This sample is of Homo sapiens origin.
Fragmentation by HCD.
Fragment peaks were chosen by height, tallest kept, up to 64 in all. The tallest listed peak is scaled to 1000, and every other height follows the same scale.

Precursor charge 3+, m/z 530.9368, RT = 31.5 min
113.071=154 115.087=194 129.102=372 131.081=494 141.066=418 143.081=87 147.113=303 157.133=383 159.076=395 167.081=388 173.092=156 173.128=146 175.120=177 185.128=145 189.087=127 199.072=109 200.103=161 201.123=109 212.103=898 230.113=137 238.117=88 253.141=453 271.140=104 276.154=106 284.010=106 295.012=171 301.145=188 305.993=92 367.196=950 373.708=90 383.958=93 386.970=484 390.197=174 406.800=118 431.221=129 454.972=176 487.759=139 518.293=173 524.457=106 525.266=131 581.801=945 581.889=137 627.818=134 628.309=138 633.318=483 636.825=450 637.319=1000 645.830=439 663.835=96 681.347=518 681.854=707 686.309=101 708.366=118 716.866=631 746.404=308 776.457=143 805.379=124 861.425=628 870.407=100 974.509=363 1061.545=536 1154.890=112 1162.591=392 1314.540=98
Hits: {"GTAAQTSLDIDKNEK": "almost certain, 99%"}
PTMs: none; Formula: C65H111N19O27; Calculated mass: 1589.7897 Da; Share of listed intensity explained: 70%; Backbone bonds with an ion: 13 of 14; Protein: BRCA1-A complex subunit RAP80 (UIMC1, Q96RL1); Species: Homo sapiens; Order taken from the database: G1-T2
Labelled peaks:
* 115.087 = int. AA-CO
* 129.102 = y1-H2O
* 131.081 = a2
* 141.066 = b2-H2O
* 143.081 = int. AA
* 147.113 = y1
* 159.076 = b2
* 173.092 = int. TA
* 173.128 = int. SL-CO
* 189.087 = int. TS
* 200.103 = int. AQ
* 201.123 = int. SL
* 212.103 = b3-H2O
* 230.113 = b3
* 271.140 = int. AAQ
* 276.154 = y2
* 301.145 = b4
* 373.708 = y6++
* 390.197 = y3
* 431.221 = y7++
* 487.759 = y8++
* 518.293 = y4
* 525.266 = prec-NH3+++
* 581.801 = y10++
* 633.318 = y5
* 636.825 = y11-H2O++
* 637.319 = y11-NH3++
* 645.830 = y11++
* 681.347 = y12++
* 681.854 = y12++ iso1
* 716.866 = y13++
* 746.404 = y6
* 861.425 = y7
* 974.509 = y8
* 1061.545 = y9
* 1162.591 = y10